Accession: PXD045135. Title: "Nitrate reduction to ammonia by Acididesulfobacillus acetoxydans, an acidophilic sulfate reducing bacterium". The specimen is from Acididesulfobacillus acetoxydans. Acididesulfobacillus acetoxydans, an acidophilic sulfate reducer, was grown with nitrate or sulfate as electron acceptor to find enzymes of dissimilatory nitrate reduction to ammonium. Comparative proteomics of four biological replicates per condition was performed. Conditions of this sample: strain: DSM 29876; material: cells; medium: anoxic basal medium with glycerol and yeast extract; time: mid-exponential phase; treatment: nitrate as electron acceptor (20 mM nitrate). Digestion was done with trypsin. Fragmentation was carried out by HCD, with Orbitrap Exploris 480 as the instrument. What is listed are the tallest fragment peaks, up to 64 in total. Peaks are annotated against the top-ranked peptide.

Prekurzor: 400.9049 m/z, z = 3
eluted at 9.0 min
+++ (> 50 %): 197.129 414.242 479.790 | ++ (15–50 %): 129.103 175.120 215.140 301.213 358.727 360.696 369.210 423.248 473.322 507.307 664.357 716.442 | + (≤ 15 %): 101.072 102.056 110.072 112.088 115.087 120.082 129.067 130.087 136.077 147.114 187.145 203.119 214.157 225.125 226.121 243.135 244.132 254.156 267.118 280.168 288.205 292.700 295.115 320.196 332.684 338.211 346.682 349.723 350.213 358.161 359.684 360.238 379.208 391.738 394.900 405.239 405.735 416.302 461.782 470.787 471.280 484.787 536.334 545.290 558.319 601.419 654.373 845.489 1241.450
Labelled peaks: a1 102.056 | immonium R-NH3 112.088 | y1 175.120 | a2 215.140 | b2-H2O 225.125 | b2 243.135 | int(DK) 244.132 | y2 288.205 | y5-NH3++ 292.700 | y5++ 301.213 | y8+++ 320.196 | b3-H2O 338.211 | y6-H2O++ 349.723 | y6-NH3++ 350.213 | int(LED) 358.161 | y6++ 358.727 | precursor-H2O+++ 394.900 | y7-H2O++ 414.242 | y3 416.302 | y7++ 423.248 | y8-H2O++ 470.787 | y8-NH3++ 471.280 | y4 473.322 | y8++ 479.790 | y9++ 536.334 | y5 601.419 | y6 716.442 | y7 845.489
Peptide call: EILEDKGKLR
Match confidence: 0.99
Modified residues: none | Theoretical neutral mass: 1199.6874 Da | Precursor error: +4.6 ppm | Bond coverage: 9 of 9 | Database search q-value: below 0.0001 | Species: Acididesulfobacillus acetoxydans | Residues the ladder does not order: none